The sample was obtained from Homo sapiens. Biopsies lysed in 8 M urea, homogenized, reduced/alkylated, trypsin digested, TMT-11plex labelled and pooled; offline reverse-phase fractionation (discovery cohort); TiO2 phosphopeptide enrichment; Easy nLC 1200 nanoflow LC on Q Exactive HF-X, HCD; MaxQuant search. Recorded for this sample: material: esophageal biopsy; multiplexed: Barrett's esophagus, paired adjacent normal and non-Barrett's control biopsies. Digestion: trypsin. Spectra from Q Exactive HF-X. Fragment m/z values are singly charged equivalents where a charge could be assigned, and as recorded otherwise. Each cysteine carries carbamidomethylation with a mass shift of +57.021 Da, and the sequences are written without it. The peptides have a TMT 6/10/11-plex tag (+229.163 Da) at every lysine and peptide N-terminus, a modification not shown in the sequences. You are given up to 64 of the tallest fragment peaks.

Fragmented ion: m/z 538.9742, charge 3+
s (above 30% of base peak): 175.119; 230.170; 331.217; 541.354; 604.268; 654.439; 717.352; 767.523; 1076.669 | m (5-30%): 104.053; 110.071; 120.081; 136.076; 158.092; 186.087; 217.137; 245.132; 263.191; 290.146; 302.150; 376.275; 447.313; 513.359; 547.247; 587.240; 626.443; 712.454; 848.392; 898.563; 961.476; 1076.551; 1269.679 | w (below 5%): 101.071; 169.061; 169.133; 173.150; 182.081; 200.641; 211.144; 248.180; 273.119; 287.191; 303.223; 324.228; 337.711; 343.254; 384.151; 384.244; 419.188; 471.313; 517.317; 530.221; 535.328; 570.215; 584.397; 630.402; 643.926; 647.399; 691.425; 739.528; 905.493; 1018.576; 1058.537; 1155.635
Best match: TPLLLMLGQEDR (high)
Modifications: only the fixed ones
Chemical formula: C68[13C]4H124N17[15N]O21S
Calculated monoisotopic mass: 1613.9014 Da
Precursor mass error: -0.4 ppm
Backbone bonds with an ion: 10 of 11
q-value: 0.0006
Protein's organism: Homo sapiens
Measured neutral mass: 1613.901 Da
Stretches of unproven order: P2-L3
Fragment assignments:
175.12  y1
290.15  y2
419.19  y3
547.25  y4
604.27  y5
717.35  y6
848.39  y7
961.48  y8
331.22  b1
541.35  b3
654.44  b4
767.52  b5
898.56  b6
158.09  y1-NH3
273.12  y2-NH3
530.22  y4-NH3
587.24  y5-NH3
303.22  a1
513.36  a3
626.44  a4
739.53  a5
186.09  internal-GQ
211.14  internal-PL
217.14  internal-LM-CO
245.13  internal-LM
324.23  internal-PLL
101.07  imm Q
104.05  imm M
230.17  tag ion